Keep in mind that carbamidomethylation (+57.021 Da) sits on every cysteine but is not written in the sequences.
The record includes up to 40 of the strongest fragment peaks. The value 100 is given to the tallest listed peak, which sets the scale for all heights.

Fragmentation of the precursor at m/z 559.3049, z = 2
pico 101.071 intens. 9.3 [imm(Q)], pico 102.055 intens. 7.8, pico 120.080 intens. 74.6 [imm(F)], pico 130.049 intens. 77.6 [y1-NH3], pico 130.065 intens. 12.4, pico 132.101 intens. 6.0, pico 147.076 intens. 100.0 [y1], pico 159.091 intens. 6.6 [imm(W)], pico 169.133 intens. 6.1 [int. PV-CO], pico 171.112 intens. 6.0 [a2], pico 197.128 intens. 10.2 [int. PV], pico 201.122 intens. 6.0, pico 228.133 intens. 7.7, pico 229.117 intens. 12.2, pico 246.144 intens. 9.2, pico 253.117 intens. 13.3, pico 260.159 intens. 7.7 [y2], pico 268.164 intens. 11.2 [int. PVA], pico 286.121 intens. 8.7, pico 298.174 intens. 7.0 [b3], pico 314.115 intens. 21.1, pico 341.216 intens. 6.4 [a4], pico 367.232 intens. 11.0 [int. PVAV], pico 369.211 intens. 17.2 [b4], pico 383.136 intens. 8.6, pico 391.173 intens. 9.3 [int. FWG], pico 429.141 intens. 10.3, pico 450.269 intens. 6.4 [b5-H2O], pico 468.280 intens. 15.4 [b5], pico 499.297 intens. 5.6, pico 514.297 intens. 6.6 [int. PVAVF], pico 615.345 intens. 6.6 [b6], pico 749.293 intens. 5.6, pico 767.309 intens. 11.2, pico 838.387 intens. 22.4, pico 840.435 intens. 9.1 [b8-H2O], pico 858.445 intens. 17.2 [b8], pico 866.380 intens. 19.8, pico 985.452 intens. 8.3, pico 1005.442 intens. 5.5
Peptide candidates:
#1 TPVAVFWGIQ (prob. 99%)
Modified residues: none; Intensity explained: 68%; Backbone bonds with an ion: 6 of 9; Termini: one end was not made by the enzyme; Order taken from the database: T1-V3, W7-G8

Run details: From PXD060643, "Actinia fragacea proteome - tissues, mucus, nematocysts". Species: Actinia fragacea. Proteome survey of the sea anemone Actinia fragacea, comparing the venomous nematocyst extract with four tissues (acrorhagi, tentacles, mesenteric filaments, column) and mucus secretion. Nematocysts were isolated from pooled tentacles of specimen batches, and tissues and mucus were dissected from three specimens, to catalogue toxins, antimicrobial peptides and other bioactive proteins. Experimental condition: extract: SDT buffer protein extract, trypsin digest. Peptides were generated by digestion with trypsin. Peptides were fragmented with HCD and the spectra were recorded on Q Exactive HF.